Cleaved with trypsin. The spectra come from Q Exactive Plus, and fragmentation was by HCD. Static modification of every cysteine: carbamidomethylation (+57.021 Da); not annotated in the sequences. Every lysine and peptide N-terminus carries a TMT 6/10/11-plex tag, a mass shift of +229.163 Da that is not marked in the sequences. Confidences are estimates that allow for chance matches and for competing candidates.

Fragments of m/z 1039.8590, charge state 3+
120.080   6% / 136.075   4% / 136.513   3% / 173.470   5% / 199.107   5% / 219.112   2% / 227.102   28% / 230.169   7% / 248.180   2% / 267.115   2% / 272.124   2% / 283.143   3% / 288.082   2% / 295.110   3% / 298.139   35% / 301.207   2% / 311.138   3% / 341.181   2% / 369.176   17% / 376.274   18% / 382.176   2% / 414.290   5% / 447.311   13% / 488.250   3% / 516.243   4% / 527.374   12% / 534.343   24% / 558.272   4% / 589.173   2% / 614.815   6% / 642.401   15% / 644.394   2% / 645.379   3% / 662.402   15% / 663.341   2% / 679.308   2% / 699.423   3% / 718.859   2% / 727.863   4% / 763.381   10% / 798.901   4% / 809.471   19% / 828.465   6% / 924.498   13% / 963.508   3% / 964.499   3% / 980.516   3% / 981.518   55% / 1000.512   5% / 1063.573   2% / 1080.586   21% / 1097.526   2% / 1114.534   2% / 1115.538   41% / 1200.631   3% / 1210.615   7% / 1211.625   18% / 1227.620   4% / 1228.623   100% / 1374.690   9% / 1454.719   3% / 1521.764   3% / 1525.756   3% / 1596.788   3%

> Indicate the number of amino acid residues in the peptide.
A total of 25 residues.

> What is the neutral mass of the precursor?
Neutral mass = 3 × (m/z − 1.00728) = 3116.555 Da.

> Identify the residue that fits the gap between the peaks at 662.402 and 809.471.
Between the peaks lies a gap of 147.069, matching phenylalanine (F), for which the residue mass is 147.068.

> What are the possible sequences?
1. AILN(deam)GEGDDLPEAAFYMVGDFQSAK [fairly confident, 90%]

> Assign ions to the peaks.
120.08 (F immonium), 136.08 (Y immonium), 199.11 (internal PE-CO), 219.11 (internal AF), 227.10 (internal PE), 230.17 (tag ion), 267.12 (internal YM-CO), 272.12 (internal EAA), 283.14 (internal FY-CO), 288.08 (internal GDD), 295.11 (internal YM), 298.14 (internal PEA), 301.21 (b1), 311.14 (internal FY), 369.18 (internal PEAA), 376.27 (y1), 382.18 (internal AFY), 414.29 (b2), 447.31 (y2), 516.24 (internal PEAAF), 527.37 (b3), 534.34 (y3), 642.40 (b4), 644.39 (y4-H2O), 645.38 (y4-NH3), 662.40 (y4), 679.31 (internal PEAAFY), 699.42 (b5), 809.47 (y5), 828.47 (b6), 924.50 (y6), 963.51 (y7-H2O), 964.50 (y7-NH3), 981.52 (y7), 1000.51 (b8), 1080.59 (y8), 1097.53 (b9-H2O), 1115.54 (b9), 1200.63 (a10), 1210.62 (b10-H2O), 1211.63 (y9), 1228.62 (b10), 1374.69 (y10), 1454.72 (b12), 1521.76 (y11), 1525.76 (b13), 1596.79 (b14)